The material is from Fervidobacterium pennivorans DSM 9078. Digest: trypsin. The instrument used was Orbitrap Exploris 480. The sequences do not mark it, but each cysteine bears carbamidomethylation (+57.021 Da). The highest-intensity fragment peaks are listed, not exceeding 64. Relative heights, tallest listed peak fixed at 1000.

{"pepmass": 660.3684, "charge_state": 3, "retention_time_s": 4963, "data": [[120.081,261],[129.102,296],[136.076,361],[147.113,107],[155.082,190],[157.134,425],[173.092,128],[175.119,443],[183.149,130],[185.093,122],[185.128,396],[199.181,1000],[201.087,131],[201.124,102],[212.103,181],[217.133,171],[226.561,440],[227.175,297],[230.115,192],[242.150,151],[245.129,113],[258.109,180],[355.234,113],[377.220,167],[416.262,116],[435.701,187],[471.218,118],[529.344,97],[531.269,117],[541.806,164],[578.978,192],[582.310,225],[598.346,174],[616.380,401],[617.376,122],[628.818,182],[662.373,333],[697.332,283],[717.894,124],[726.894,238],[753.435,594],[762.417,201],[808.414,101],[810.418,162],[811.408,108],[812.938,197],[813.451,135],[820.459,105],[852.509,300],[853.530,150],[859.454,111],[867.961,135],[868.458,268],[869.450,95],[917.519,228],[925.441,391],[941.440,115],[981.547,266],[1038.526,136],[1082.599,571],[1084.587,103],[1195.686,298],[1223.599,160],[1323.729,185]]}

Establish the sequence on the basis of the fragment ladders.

A neutral mass of 1978.083 Da follows from the precursor at m/z 660.3684 with charge 3+.

The y series goes from the C-terminus, and its starting value is water plus a proton (19.018):
y1 175.119: +156.101 = R
y3 416.262: +241.143 = a gap that could be L/I + Q
y4 529.344: +113.082 = L/I
y5 616.380: +87.036 = S
y6 753.435: +137.055 = H
y7 852.509: +99.074 = V
y8 981.547: +129.038 = E
y9 1082.599: +101.052 = T
y10 1195.686: +113.087 = L/I
y? 1323.729: +128.043 = a gap that could be Q, or A + G
From the final y ion to the full peptide (MH+): 655.36 = a gap (residues unknown)

From a start of one proton (1.007), the b ions read from the N-terminal end:
b2 227.175: +226.168 = tentatively L/I + L/I
b3 355.234: +128.059 = Q

Across the two ladders, b 355.234 to the complement of y 1323.729: 301.13 = a gap (residues unknown)

Sequence with mass gaps: [226.168]Q[301.13][128.043]LTEVHSL[241.143]R. Mass does not tell L from I, so L stands for either.

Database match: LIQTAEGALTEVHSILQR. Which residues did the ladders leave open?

- LI: calculated 226.168, observed 226.168
- TAE: calculated 301.127, observed 301.13
- GA: calculated 128.059, observed 128.043
- LQ: calculated 241.143, observed 241.143
Peptide mass: 1978.085 Da (calculated).

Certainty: 99%
Peak identities: y1 +R 175.119; y3 +LQ 416.262; y4 +I 529.344; y5 +S 616.380; y6 +H 753.435; y6²⁺ 377.220; y7 +V 852.509; y8 +E 981.547; y9 +T 1082.599; y9²⁺ 541.806; y10 +L 1195.686; y10²⁺ 598.346; y12 +GA 1323.729; y12²⁺ 662.373; y13²⁺ +E 726.894; y14²⁺ +A 762.417; y15²⁺ +T 812.938; b2 +LI 227.175; b3 +Q 355.234; y13-H2O²⁺ 717.894; y16-H2O²⁺ 867.961; y16-NH3²⁺ 868.458; a2 199.181; internal TA-H2O 155.082; internal AL-CO 157.134; internal TA 173.092; internal AL 185.128; internal AE 201.087; internal SI 201.124; internal QT-H2O 212.103; internal QT 230.115; internal IQ 242.150; internal AEG 258.109